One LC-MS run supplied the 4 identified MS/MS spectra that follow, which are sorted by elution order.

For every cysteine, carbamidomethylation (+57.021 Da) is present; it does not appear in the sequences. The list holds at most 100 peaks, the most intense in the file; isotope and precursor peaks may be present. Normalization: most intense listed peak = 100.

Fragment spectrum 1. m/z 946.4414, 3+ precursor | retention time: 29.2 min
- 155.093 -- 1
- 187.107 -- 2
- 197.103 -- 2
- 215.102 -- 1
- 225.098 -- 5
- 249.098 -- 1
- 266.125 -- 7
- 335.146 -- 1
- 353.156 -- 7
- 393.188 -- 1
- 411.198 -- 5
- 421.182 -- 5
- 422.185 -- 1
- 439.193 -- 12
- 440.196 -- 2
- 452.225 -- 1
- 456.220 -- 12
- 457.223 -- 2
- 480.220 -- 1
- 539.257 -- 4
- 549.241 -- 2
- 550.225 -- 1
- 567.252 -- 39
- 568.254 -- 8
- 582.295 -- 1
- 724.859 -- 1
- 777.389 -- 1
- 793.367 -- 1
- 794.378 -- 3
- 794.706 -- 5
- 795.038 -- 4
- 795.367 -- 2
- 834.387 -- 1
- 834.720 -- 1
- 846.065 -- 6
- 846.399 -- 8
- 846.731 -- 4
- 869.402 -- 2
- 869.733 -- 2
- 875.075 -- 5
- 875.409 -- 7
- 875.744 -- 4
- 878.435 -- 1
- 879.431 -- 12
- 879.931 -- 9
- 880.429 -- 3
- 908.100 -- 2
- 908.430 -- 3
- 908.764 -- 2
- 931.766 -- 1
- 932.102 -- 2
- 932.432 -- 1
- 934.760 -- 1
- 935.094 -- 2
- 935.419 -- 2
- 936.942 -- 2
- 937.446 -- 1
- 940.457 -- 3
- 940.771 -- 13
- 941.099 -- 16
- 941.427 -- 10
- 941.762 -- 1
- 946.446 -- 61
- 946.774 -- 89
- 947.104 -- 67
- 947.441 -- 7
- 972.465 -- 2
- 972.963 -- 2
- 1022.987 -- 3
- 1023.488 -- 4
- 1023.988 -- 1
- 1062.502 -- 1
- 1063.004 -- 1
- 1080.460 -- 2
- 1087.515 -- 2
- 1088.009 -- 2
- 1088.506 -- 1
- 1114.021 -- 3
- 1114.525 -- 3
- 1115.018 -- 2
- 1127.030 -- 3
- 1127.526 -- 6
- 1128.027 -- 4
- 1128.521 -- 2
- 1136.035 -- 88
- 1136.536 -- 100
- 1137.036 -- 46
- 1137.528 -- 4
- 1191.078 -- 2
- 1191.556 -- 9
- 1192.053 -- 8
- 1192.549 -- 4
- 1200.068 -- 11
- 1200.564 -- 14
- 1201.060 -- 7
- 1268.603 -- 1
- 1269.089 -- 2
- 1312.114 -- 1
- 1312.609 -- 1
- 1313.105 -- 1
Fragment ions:
ion	m/z
y7+	777.389
y8+	878.435
y10++	582.295
y13++	724.859
y16++	879.431
y17++	936.942
y18++	972.465
y19++	1022.987
y20++	1087.515
y21++	1136.035
y22++	1200.068
y23++	1268.603
y23+++	846.065
y24++	1312.114
y24+++	875.075
y25+++	908.100
b2+	215.102
b4+	439.193
b5+	567.252
b10+	1080.460
y21-H2O++	1127.030
y21-NH3++	1127.526
y22-NH3++	1191.556
b4-H2O+	421.182
b5-H2O+	549.241
b5-NH3+	550.225
a2+	187.107
a4+	411.198
a5+	539.257
precursor-NH3+++	940.771
precursor+++	946.446
internal-SH-CO	197.103
internal-SH	225.098
internal-HQ	266.125
internal-SHQ-H2O	335.146
internal-SHQ	353.156
internal-VSHQ	452.225
b4-H2O+ isotope	422.185
b4+ isotope	440.196
b5+ isotope	568.254
y23+++ isotope	846.399
y23+++ 2nd isotope	846.731
y24+++ isotope	875.409
y24+++ 2nd isotope	875.744
y16++ isotope	879.931
y16++ 2nd isotope	880.429
y25+++ isotope	908.430
y25+++ 2nd isotope	908.764
y17++ isotope	937.446
precursor-NH3+++ isotope	941.099
precursor-NH3+++ 2nd isotope	941.427
precursor-NH3+++ 3rd isotope	941.762
precursor+++ isotope	946.774
precursor+++ 2nd isotope	947.104
precursor+++ 3rd isotope	947.441
y18++ isotope	972.963
y19++ isotope	1023.488
y19++ 2nd isotope	1023.988
y20++ isotope	1088.009
y20++ 2nd isotope	1088.506
y21-NH3++ isotope	1128.027
y21-NH3++ 2nd isotope	1128.521
y21++ isotope	1136.536
y21++ 2nd isotope	1137.036
y22-NH3++ isotope	1192.053
y22-NH3++ 2nd isotope	1192.549
y22++ isotope	1200.564
y22++ 2nd isotope	1201.060
y24++ isotope	1312.609
y24++ 2nd isotope	1313.105
ID: DVSHQPETADTAHGVERETPREGTAF
Estimated probability: 90%
Runners-up: n/a
Modifications: none; Elemental formula: C118H181N37O45

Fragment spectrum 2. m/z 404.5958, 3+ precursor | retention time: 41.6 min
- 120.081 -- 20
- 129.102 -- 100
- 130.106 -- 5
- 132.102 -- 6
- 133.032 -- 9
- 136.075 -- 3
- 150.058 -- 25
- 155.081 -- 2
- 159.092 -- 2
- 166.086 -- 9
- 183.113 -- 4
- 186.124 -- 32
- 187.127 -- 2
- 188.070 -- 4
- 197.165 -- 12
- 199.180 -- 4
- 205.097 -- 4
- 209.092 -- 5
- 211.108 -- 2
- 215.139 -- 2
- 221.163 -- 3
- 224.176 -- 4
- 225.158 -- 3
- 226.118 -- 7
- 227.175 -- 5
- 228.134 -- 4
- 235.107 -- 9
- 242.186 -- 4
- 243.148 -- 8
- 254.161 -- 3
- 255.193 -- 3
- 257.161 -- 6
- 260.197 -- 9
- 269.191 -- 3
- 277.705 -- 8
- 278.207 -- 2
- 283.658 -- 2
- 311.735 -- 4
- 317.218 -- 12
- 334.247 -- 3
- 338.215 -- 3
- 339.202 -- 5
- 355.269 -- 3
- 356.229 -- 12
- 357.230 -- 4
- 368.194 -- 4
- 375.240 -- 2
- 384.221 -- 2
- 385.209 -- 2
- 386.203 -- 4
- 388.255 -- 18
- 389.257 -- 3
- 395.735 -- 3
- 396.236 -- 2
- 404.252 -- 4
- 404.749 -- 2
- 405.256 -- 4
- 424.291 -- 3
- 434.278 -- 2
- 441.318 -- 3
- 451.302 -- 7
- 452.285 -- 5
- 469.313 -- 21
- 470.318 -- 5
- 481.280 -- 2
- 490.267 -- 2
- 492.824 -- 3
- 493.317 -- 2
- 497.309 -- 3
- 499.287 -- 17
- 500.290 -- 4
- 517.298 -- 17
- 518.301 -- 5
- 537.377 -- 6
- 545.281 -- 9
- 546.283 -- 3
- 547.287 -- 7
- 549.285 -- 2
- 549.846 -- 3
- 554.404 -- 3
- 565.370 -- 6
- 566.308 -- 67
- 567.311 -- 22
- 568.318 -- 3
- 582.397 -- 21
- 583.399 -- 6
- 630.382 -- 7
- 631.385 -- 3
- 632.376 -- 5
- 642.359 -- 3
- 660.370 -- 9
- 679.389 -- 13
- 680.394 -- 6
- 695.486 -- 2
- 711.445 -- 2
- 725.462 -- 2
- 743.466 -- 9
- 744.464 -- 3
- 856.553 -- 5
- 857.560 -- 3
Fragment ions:
ion	m/z
y1+	132.102
y2+	260.197
y3+	317.218
y4+	388.255
y5+	517.298
y6+	630.382
y7+	743.466
y8+	856.553
y9++	492.824
y10++	549.846
b2+	228.134
b3+	356.229
b4+	469.313
b5+	582.397
b6+	695.486
y2-H2O+	242.186
y5-H2O+	499.287
y7-H2O+	725.462
b2-NH3+	211.108
b3-H2O+	338.215
b3-NH3+	339.202
b4-H2O+	451.302
b4-NH3+	452.285
b5-NH3+	565.370
a4+	441.318
a5+	554.404
internal-AGK	257.161
internal-KIL	355.269
internal-EAGK	386.203
b3+ isotope	357.230
y4+ isotope	389.257
b4+ isotope	470.318
y5-H2O+ isotope	500.290
y5+ isotope	518.301
b5+ isotope	583.399
y6+ isotope	631.385
y7+ isotope	744.464
y8+ isotope	857.560
ID: LNKILIEAGKL
Estimated probability: 99%
Runners-up: n/a
Modifications: none; Elemental formula: C56H102N14O15

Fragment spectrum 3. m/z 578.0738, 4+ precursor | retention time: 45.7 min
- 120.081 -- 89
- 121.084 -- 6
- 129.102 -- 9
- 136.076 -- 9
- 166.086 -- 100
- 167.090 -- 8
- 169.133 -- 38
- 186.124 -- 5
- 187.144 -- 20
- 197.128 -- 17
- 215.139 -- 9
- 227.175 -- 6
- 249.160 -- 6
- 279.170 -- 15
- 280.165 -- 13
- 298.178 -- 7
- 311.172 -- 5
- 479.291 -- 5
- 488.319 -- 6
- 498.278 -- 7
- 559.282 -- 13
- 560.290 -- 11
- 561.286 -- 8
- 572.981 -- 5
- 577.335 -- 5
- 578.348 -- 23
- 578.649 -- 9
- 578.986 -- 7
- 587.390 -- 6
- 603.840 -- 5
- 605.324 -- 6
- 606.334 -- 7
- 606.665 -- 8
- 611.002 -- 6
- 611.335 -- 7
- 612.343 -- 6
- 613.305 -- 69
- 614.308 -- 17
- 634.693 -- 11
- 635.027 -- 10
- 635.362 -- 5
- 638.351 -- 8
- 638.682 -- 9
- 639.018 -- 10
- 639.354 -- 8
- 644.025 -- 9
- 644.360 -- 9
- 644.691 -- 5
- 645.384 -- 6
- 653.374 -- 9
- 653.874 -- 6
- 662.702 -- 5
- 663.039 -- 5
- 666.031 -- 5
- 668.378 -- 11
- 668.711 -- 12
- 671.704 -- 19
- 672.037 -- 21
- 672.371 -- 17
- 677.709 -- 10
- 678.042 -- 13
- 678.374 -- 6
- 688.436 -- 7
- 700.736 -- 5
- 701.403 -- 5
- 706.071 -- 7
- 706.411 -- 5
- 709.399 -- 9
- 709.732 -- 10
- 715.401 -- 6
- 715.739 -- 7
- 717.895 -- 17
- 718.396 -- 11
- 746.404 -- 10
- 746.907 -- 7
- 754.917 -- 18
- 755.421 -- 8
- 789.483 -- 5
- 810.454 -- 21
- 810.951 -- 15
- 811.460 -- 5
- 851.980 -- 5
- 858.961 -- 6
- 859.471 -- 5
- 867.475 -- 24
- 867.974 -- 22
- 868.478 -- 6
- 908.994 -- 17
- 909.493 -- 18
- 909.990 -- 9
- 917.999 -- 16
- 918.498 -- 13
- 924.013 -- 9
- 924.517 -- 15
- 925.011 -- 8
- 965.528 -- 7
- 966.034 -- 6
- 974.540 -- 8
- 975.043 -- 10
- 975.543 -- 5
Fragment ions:
ion	m/z
y1+	166.086
y2+	279.170
y4+	479.291
b5+	498.278
b6+	613.305
b11++	603.840
b12++	653.374
b13++	717.895
b14++	746.404
b15++	810.454
b16++	867.475
b17+++	611.002
b18++	965.528
b18+++	644.025
b19+++	677.709
b20+++	715.401
b16-NH3++	858.961
internal-PV-CO	169.133
internal-GK	186.124
internal-TI-CO	187.144
internal-PV	197.128
internal-TI	215.139
internal-PVT-H2O	280.165
internal-PVT	298.178
internal-NPV	311.172
Imm-F	120.081
Imm-F isotope	121.084
y1+ isotope	167.090
b17+++ isotope	611.335
b6+ isotope	614.308
b18+++ isotope	644.360
b18+++ 2nd isotope	644.691
b12++ isotope	653.874
b19+++ isotope	678.042
b19+++ 2nd isotope	678.374
b20+++ isotope	715.739
b13++ isotope	718.396
b14++ isotope	746.907
b15++ isotope	810.951
b15++ 2nd isotope	811.460
b16-NH3++ isotope	859.471
b16++ isotope	867.974
b16++ 2nd isotope	868.478
b18++ isotope	966.034
ID: GRVGQDPVLRQVEGKNPVTIF
Estimated probability: 99%
Runners-up: n/a
Modifications: none; Elemental formula: C102H169N31O30

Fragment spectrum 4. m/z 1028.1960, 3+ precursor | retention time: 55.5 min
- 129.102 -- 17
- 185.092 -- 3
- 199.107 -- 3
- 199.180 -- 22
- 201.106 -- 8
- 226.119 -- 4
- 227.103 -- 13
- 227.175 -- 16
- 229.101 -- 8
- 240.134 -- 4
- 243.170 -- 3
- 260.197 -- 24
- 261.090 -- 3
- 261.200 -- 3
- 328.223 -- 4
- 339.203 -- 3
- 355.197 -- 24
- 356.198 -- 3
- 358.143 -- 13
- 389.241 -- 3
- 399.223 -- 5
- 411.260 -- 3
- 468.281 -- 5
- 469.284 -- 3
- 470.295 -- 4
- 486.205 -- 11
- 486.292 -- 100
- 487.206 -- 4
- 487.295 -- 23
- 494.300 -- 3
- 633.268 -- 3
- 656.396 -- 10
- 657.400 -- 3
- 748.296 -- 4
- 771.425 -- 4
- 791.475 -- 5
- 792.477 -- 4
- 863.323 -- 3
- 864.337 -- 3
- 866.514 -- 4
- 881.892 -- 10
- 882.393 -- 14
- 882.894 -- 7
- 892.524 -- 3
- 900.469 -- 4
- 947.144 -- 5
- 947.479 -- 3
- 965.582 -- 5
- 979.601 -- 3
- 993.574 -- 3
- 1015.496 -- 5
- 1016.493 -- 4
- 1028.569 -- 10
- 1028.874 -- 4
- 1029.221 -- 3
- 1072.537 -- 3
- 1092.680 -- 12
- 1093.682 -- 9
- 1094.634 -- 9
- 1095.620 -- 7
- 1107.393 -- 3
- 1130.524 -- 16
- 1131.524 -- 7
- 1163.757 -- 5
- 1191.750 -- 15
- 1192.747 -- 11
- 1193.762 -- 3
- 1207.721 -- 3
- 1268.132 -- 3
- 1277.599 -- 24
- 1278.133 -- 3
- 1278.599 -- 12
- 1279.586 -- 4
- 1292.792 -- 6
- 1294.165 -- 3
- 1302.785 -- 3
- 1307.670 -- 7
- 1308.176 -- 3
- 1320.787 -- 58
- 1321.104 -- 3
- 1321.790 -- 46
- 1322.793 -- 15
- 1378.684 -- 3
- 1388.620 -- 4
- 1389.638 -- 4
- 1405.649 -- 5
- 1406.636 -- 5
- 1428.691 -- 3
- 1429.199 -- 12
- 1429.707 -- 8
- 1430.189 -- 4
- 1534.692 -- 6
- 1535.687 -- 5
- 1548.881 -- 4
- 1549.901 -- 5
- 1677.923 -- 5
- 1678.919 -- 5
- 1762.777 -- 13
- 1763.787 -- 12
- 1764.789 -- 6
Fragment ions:
ion	m/z
y2+	260.197
y3+	389.241
y4+	486.292
y6+	656.396
y7+	771.425
y8+	900.469
y9+	1015.496
y10+	1130.524
y11+	1277.599
y12+	1405.649
y13+	1534.692
y15+	1762.777
y15++	881.892
y25++	1428.691
b2+	227.175
b3+	328.223
b9+	979.601
b10+	1092.680
b11+	1191.750
b12+	1320.787
b14+	1548.881
b15+	1677.923
y2-NH3+	243.170
y4-H2O+	468.281
y12-NH3+	1388.620
y22-H2O++	1268.132
b4-H2O+	411.260
b12-H2O+	1302.785
a2+	199.180
a11+	1163.757
a12+	1292.792
internal-TP	199.107
internal-PM-CO	201.106
internal-EP	227.103
internal-PM	229.101
internal-ME	261.090
internal-PEK	355.197
internal-EPM	358.143
internal-PMEQ	486.205
internal-PMEQF	633.268
internal-PMEQFD	748.296
y2+ isotope	261.200
internal-PEK isotope	356.198
y4-H2O+ isotope	469.284
internal-PMEQ isotope	487.206
y4+ isotope	487.295
y6+ isotope	657.400
y15++ isotope	882.393
y15++ 2nd isotope	882.894
y9+ isotope	1016.493
b10+ isotope	1093.682
y10+ isotope	1131.524
b11+ isotope	1192.747
y11+ isotope	1278.599
b12+ isotope	1321.790
b12+ 2nd isotope	1322.793
y13+ isotope	1535.687
b15+ isotope	1678.919
y15+ isotope	1763.787
y15+ 2nd isotope	1764.789
ID: LLTTTPRPVIVEPMEQFDDEDGLPEKL
Estimated probability: 99%
Runners-up: n/a
Modifications: none; Elemental formula: C137H220N32O46S

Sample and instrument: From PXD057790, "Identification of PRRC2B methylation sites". Sample organism: Homo sapiens. The study asks whether arginines in the RG-rich regions of the human RNA-binding protein PRRC2B are methylated. HA-tagged PRRC2B was immunoprecipitated from transfected HEK 293T cells, digested with chymotrypsin and analysed by LC-MS/MS to map methylated arginines. The sample: strain: HEK 293T; extract: chymotrypsin digest. The enzyme used for digestion was chymotrypsin. Instrument = Q Exactive; fragmentation = HCD.